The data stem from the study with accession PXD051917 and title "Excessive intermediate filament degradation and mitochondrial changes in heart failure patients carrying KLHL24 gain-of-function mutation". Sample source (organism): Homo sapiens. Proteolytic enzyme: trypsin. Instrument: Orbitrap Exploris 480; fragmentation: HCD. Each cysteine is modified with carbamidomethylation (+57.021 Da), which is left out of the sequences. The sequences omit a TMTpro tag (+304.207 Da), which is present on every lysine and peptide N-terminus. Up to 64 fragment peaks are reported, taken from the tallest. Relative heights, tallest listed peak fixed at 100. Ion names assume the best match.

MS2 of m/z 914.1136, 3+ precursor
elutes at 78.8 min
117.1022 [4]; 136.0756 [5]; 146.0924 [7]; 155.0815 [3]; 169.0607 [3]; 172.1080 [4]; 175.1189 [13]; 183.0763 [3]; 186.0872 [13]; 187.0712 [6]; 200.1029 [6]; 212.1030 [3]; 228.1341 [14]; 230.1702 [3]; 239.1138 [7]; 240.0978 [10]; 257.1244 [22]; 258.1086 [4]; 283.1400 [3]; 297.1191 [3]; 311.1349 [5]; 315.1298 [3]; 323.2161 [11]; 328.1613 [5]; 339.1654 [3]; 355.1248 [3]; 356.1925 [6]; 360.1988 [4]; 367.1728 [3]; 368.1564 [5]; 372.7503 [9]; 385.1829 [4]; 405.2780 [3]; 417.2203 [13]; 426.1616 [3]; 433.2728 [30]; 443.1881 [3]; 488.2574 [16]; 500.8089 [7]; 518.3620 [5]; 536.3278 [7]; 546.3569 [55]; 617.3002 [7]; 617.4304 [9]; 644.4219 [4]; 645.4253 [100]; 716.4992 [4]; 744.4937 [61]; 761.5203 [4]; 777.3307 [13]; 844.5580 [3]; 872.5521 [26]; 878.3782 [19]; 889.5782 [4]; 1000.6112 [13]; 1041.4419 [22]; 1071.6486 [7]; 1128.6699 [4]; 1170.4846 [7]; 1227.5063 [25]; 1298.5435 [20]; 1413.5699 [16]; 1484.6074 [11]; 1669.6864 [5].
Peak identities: y1 = 175.1189, y3 = 360.1988, y4 = 417.2203, y5 = 488.2574, y6 = 617.3002, y7 = 777.3307, y8 = 878.3782, y9 = 1041.4419, y10 = 1170.4846, y11 = 1227.5063, y12 = 1298.5435, y13 = 1413.5699, y14 = 1484.6074, y16 = 1669.6864, b1 = 433.2728, b2 = 546.3569, b3 = 645.4253, b4 = 744.4937, b5 = 872.5521, b6 = 1000.6112, b7 = 1071.6486, b8 = 1128.6699, a1 = 405.2780, a2 = 518.3620, a3 = 617.4304, a4 = 716.4992, a5 = 844.5580, int QA-CO = 172.1080, int GQ = 186.0872, int AD = 187.0712, int QA = 200.1029, int VQ = 228.1341, int QQ = 257.1244, int ADA = 258.1086, int QAD = 315.1298, int QQA = 328.1613, int VQQ = 356.1925, int QQAG = 385.1829, Imm-Y = 136.0756
Potential peptides:
1. QLVVQQAGQADAGEYTCEAGGQR	very high
PTMs: only the fixed ones; Elemental formula: C107[13C]7H183N33[15N]2O41S; Monoisotopic mass: 2739.3207 Da; Precursor mass error: -0.6 ppm; Protein match: Obscurin (OBSCN, Q5VST9); Order not fixed by the main ion series: G21-Q22